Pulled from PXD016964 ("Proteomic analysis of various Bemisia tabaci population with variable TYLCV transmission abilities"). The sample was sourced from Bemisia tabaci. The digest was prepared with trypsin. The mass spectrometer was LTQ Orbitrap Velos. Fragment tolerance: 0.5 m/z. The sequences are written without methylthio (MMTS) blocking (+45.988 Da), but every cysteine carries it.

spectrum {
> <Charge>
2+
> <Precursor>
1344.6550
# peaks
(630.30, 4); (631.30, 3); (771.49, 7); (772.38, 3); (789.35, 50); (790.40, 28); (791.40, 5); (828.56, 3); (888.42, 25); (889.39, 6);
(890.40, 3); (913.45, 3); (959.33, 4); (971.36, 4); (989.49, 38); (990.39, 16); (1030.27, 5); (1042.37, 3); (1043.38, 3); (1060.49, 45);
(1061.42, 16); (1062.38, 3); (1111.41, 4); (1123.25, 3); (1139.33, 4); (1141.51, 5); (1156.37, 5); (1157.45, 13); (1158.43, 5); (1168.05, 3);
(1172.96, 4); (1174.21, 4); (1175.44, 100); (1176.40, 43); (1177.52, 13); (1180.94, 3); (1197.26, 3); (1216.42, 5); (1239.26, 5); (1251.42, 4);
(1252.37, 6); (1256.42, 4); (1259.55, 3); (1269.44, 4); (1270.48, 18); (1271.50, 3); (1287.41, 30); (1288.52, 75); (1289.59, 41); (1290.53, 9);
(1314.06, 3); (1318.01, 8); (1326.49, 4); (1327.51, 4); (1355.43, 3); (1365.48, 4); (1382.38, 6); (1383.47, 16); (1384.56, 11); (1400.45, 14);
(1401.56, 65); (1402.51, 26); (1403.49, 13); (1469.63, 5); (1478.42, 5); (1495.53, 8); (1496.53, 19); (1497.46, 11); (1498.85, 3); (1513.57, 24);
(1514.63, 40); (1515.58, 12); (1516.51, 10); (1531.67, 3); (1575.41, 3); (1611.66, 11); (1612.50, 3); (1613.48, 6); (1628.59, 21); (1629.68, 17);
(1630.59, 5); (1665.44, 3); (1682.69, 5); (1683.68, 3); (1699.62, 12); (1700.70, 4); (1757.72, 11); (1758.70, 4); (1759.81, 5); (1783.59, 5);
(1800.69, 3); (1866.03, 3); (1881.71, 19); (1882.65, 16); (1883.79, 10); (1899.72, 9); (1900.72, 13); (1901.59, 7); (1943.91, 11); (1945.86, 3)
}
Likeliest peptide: SGIAGEDDWENLLIDATVGTIDDLR (99%)
Mods: none; Formula: C115H182N30O44; Calculated mass: 2687.2926 Da; Precursor mass error: +1.1 ppm; Bond coverage: 11 of 24; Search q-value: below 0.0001; Measured neutral mass: 2687.295 Da; Residues the ladder does not order: S1-D7, E10-N11, G19-R25
Ion assignments: 789.35 = y7; 888.42 = y8; 989.49 = y9; 1060.49 = y10; 1175.44 = y11; 1288.52 = y12; 1401.56 = y13; 1514.63 = y14; 1757.72 = y16; 1943.91 = y17; 630.30 = b7; 1174.21 = b11; 1287.41 = b12; 1400.45 = b13; 1513.57 = b14; 1628.59 = b15; 1699.62 = b16; 1800.69 = b17; 1899.72 = b18; 971.36 = y9-H2O; 1156.37 = b11-H2O; 1269.44 = b12-H2O; 1382.38 = b13-H2O; 1383.47 = b13-NH3; 1495.53 = b14-H2O; 1496.53 = b14-NH3; 1682.69 = b16-NH3; 1783.59 = b17-NH3; 1881.71 = b18-H2O; 1157.45 = b11-NH3 or y11-H2O; 1270.48 = b12-NH3 or y12-H2O; 1611.66 = b15-NH3 or y15-NH3; 790.40 = y7 isotope; 889.39 = y8 isotope; 990.39 = y9 isotope; 1061.42 = y10 isotope; 1176.40 = y11 isotope; 1289.59 = y12 isotope; 1384.56 = b13-NH3 isotope; 1402.51 = y13 isotope; 1497.46 = b14-NH3 isotope; 1515.58 = y14 isotope; 1629.68 = b15 isotope; 1683.68 = b16-NH3 isotope; 1700.70 = b16 isotope; 1758.70 = y16 isotope; 1882.65 = b18-H2O isotope